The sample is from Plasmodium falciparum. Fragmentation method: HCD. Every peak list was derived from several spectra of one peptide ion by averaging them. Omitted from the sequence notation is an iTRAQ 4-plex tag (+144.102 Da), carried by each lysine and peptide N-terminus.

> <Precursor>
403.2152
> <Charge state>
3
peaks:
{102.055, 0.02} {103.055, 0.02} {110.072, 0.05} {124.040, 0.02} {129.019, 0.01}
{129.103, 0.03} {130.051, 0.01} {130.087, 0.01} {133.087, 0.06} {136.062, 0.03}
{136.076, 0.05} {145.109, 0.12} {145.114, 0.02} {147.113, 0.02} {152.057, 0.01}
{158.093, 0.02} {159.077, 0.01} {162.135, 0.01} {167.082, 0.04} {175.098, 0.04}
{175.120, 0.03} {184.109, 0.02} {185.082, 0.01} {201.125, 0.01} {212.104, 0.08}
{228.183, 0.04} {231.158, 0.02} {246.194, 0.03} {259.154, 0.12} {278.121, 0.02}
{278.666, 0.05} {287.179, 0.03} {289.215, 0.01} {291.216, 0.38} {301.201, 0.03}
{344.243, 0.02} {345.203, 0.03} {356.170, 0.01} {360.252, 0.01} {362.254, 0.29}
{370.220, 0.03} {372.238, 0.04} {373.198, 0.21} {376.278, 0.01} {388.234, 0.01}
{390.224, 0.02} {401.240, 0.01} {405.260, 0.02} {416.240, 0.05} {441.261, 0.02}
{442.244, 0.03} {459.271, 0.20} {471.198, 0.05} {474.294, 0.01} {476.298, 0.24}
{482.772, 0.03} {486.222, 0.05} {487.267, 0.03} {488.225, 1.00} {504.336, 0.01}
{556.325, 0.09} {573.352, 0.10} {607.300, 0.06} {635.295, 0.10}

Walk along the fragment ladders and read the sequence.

Neutral precursor mass: 1206.624 Da, from m/z 403.2152 at charge 3+.

y series | from C-terminus | start H2O + H+ (19.018):
y1 291.216: +272.198 = K(+144.10)
y2 362.254: +71.038 = A
y3 476.298: +114.044 = N
y4 573.352: +97.054 = P
The gap from the last y ion to the whole peptide (MH+) is 634.28, which corresponds to a gap that this step does not resolve

b ions, from the N-terminus, starting at a proton (1.007):
b1 259.154: +258.147 = N with the terminal +144.10
b2 373.198: +114.044 = N
b3 488.225: +115.027 = D
b4 635.295: +147.070 = F

We match the spectrum to NNDFPNAK, calculated mass 1206.624 Da.

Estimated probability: 0.99
Assignments: tag ion 145.109, PN-CO internal 184.109, PN internal 212.104, a1+ 231.158, b1+ 259.154, y4-NH3++ 278.666, y4++ 287.179, y1+ 291.216, y2-H2O+ 344.243, a2+ 345.203, b2-NH3+ 356.170, y2+ 362.254, b2+ 373.198, y3-NH3+ 459.271, b3-NH3+ 471.198, y3+ 476.298, b3+ 488.225, y4-NH3+ 556.325, y4+ 573.352, a4+ 607.300, b4+ 635.295